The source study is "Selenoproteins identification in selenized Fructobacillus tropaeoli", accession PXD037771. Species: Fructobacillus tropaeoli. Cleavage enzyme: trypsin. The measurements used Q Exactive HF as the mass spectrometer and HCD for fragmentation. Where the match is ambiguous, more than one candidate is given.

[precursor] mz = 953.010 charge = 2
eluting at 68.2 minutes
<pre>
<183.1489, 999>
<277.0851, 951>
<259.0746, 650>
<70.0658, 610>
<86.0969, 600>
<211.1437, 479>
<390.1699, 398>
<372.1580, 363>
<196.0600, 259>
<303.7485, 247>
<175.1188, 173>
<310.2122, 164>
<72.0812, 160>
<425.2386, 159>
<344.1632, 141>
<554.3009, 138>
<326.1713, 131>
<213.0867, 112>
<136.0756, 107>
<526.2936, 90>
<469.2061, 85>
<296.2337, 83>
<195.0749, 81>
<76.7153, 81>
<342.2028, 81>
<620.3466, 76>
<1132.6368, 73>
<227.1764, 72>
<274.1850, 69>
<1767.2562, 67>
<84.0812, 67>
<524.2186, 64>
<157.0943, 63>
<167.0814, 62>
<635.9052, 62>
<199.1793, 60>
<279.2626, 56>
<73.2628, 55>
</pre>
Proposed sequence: EM[Oxidation]LPIVDTPTIEYIVR - very likely, 90%
Mods: oxidation on M2
Share of listed intensity explained: 76%
From protein: UTP--glucose-1-phosphate uridylyltransferase (galU, A0A3F3H6T5)
Protein positions: 28-43
Species: Fructobacillus tropaeoli
Order not shown by the fragments: E1-M2, P4-I14
Fragment ions:
<pre>
<183.1489, 999> internal LP-CO
<277.0851, 951> b2
<259.0746, 650> b2-H2O
<70.0658, 610> P immonium
<86.0969, 600> L/I immonium
<211.1437, 479> internal LP
<390.1699, 398> b3
<372.1580, 363> b3-H2O
<196.0600, 259> unknown
<303.7485, 247> unknown
<175.1188, 173> y1
<310.2122, 164> internal PIV
<72.0812, 160> V immonium
<425.2386, 159> internal PIVD
<344.1632, 141> unknown
<554.3009, 138> unknown
<326.1713, 131> b3-CH4SO
<213.0867, 112> b2-CH4SO
<136.0756, 107> Y immonium
<526.2936, 90> unknown
<469.2061, 85> b4-H2O
<296.2337, 83> unknown
<195.0749, 81> unknown
<76.7153, 81> unknown
<342.2028, 81> unknown
<620.3466, 76> unknown
<1132.6368, 73> unknown
<227.1764, 72> unknown
<274.1850, 69> y2
<1767.2562, 67> unknown
<84.0812, 67> unknown
<524.2186, 64> unknown
<157.0943, 63> unknown
<167.0814, 62> unknown
<635.9052, 62> unknown
<199.1793, 60> unknown
<279.2626, 56> unknown
<73.2628, 55> unknown
</pre>